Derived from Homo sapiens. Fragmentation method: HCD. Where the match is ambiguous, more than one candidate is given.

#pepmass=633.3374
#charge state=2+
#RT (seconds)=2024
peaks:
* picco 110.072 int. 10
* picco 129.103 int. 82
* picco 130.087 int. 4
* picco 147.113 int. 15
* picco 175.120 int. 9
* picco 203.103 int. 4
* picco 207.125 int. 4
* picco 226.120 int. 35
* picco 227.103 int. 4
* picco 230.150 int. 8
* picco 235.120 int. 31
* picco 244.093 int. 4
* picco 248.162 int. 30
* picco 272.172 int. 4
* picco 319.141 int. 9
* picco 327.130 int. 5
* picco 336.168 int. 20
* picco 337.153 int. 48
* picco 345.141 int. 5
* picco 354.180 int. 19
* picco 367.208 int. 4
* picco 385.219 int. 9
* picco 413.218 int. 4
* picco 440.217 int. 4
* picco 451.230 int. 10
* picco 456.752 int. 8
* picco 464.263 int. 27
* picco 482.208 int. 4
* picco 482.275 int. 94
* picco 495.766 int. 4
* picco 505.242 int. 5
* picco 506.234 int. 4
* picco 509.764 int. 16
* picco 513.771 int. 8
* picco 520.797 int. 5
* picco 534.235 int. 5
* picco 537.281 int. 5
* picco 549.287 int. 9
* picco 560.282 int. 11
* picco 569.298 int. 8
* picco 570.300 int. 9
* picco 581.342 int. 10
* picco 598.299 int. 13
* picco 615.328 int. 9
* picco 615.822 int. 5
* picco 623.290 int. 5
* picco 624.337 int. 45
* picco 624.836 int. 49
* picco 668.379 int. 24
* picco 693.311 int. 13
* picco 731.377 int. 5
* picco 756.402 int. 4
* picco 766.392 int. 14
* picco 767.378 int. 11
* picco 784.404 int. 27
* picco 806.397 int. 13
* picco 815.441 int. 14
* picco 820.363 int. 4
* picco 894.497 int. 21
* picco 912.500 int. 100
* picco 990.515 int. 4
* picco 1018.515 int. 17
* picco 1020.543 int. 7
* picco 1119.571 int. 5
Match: [-17.0265]-QNKPFSVPHTK [very high, 99%]
Molecular formula: C58H88N16O16
Share of listed intensity explained: 80%
Backbone bonds with an ion: 9 of 10
Source protein: Transcriptional adapter 3 (TADA3, O75528)
Location: 302-312
Protein's organism: Homo sapiens
Measured neutral mass: 1264.660 Da
Marked peaks: 110.072 immonium H, 129.103 y1-H2O, 130.087 y1-NH3, 147.113 y1, 207.125 internal PH-CO, 230.150 y2-H2O, 235.120 internal PH, 248.162 y2, 336.168 b3-H2O, 337.153 b3-NH3, 354.180 b3, 367.208 y3-H2O, 385.219 y3, 451.230 b4, 456.752 y8++, 464.263 y4-H2O, 482.275 y4, 509.764 b9++, 520.797 y9++, 560.282 b10++, 569.298 y10-NH3++, 581.342 y5, 598.299 b5, 624.337 parent-H2O++, 624.836 parent-H2O++ M+1, 668.379 y6, 756.402 a7, 766.392 b7-H2O, 767.378 b7-NH3, 784.404 b7, 815.441 y7, 894.497 y8-H2O, 912.500 y8, 990.515 a9, 1018.515 b9, 1119.571 b10